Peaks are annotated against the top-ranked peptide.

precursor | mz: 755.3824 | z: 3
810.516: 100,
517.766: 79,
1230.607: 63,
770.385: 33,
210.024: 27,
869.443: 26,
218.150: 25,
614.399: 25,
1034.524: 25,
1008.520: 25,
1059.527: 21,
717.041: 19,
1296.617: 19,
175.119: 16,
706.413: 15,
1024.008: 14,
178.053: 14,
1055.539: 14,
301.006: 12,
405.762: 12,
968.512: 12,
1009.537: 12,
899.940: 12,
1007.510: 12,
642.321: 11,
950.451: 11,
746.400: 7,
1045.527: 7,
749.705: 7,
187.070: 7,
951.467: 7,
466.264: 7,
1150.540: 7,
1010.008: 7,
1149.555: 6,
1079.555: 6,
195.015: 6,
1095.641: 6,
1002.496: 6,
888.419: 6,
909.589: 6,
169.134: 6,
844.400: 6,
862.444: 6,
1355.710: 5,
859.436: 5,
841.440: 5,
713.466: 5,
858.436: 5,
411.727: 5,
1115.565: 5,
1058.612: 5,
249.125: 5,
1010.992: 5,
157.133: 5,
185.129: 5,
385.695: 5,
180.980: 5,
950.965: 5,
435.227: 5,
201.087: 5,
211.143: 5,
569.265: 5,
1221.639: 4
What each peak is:
y(2) +AK: 218.150
y(4) +TF: 466.264
y(7)++ +RAE: 411.727
y(9) +PD: 1034.524
y(9)++: 517.766
y(10) +D: 1149.555
y(11) +F: 1296.617
y(19)+++: 717.041
b(6): 642.321
b(7) +Q: 770.385
b(7)++: 385.695
b(8) +V: 869.443
b(8)++: 435.227
b(9) +V: 968.512
b(10) +F: 1115.565
b(11) +D: 1230.607
b(16)++: 899.940
b(17)++ +T: 950.451
b(18)++ +F: 1024.008
b(19)++ +A: 1059.527
prec-NH3+++: 749.705
internal-LA-CO: 157.133
internal-LA: 185.129
internal-EG: 187.070
internal-AE: 201.087
internal-TF: 249.125
internal-PDRAE: 569.265
Call: DREGLAQVVFDPDRAETFAK
Match confidence: very strong
Precursor mass error: +0.9 ppm
Backbone bonds with an ion: 12 of 19
Protein: Aspartate--tRNA(Asp/Asn) ligase (aspS, Q51422)
Precursor neutral mass: 2263.125 Da

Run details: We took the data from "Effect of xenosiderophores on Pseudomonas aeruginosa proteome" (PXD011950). The sample under study is from Pseudomonas aeruginosa PAO1. Experimental condition: strain: PAO1; material: cell lysate; medium: iron-starvation medium. Proteins were proteolysed with trypsin. The experiment used Q Exactive as its mass spectrometer.